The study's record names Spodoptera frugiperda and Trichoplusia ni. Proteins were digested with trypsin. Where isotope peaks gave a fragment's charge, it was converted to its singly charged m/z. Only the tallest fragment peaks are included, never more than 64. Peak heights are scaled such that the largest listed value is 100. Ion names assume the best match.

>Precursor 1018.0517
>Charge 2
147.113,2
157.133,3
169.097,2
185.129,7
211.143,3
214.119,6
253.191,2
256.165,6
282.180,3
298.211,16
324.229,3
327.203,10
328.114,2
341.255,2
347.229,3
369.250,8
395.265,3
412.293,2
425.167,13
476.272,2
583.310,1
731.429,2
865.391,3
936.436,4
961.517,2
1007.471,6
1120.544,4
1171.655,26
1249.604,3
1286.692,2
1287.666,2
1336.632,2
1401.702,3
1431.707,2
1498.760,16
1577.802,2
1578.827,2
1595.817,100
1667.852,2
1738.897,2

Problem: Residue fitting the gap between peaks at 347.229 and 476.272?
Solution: Subtraction gives 129.043, which matches the residue mass of glutamate (E) (129.043).

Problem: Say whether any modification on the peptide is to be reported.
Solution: No, none.

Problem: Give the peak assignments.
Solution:
- 147.113: y1
- 347.229: y3
- 476.272: y4
- 731.429: y7
- 1171.655: y11
- 1286.692: y12
- 1401.702: y13
- 1498.760: y14
- 1595.817: y15
- 185.129: b2
- 298.211: b3
- 369.250: b4
- 1577.802: y15-H2O
- 157.133: a2
- 341.255: a4
- 169.097: internal AP
- 211.143: internal PL
- 256.165: internal LAA
- 328.114: internal PDD
- 425.167: internal PPDD
- 583.310: internal PLTEAA

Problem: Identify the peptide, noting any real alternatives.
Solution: ALLAAPPDDPLTEAALESLK [0.99]

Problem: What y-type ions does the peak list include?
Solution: y1, y3, y4, y7, y11, y12, y13, y14 and y15.

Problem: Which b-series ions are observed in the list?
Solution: b2, b3 and b4.

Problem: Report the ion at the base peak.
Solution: m/z 1595.817 is due to y15, that is, the last 15 residues (PPDDPLTEAALESLK), charge 1+.

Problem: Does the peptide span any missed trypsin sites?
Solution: The peptide contains none.